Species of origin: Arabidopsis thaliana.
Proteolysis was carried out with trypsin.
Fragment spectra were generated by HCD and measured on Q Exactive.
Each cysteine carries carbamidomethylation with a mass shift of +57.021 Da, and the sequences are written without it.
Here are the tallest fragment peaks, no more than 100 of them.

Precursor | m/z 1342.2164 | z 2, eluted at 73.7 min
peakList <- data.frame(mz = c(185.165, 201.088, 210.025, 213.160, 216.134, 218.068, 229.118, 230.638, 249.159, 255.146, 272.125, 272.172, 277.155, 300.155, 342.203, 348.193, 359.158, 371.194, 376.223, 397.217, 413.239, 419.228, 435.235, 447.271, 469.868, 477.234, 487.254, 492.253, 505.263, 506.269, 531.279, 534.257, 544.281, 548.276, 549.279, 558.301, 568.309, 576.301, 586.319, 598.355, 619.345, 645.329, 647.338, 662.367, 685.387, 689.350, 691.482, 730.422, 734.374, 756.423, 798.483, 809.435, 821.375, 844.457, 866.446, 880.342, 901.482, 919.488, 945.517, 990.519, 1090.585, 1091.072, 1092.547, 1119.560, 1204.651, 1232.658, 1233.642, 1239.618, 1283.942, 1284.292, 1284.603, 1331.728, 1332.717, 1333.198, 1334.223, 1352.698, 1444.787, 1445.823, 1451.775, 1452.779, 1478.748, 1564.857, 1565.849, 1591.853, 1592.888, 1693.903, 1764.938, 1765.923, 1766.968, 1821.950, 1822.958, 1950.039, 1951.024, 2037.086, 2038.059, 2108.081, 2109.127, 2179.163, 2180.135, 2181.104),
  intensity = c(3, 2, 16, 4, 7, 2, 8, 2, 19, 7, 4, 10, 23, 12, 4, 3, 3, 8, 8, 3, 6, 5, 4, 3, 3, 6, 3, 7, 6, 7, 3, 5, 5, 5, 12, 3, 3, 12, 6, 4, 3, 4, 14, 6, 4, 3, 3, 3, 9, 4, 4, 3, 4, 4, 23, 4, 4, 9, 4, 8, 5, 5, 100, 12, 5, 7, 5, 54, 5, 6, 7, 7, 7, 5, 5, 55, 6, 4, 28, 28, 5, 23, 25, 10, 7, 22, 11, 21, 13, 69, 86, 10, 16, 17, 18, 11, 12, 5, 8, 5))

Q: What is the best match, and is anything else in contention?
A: YIVEAASKGAELVLFPEGFIGGYPR
Certainty: very high

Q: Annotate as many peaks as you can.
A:
mz,ion
185.165,internal-IV-CO
201.088,internal-EA
213.160,internal-IV
216.134,internal-SK
229.118,internal-VE
249.159,a2
255.146,y2-NH3
272.125,internal-EAA
272.172,y2
277.155,b2
300.155,internal-VEA
342.203,internal-IVE
359.158,internal-EAAS
371.194,internal-VEAA
376.223,b3
413.239,internal-IVEA
435.235,y3
487.254,b4-H2O
492.253,y4
505.263,b4
544.281,internal-PEGFI
549.279,y5
558.301,b5-H2O
576.301,b5
619.345,a6
645.329,y6-NH3
647.338,b6
662.367,y6
734.374,b7
809.435,y7
844.457,b8-H2O
866.446,y8
901.482,b9-H2O
919.488,b9
990.519,b10
1092.547,y10
1119.560,b11
1204.651,a12
1232.658,b12
1239.618,y11
1331.728,b13
1333.198,parent-H2O 2+
1352.698,y12
1444.787,b14
1451.775,y13
1452.779,y13 M+1
1564.857,y14
1565.849,y14 M+1
1591.853,b15
1693.903,y15
1764.938,y16
1821.950,y17
1822.958,y17 M+1
1950.039,y18
2037.086,y19
2108.081,y20
2179.163,y21

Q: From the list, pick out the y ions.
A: y2, y3, y4, y5, y6, y7, y8, y10, y11, y12, y13, y14, y15, y16, y17, y18, y19, y20 and y21.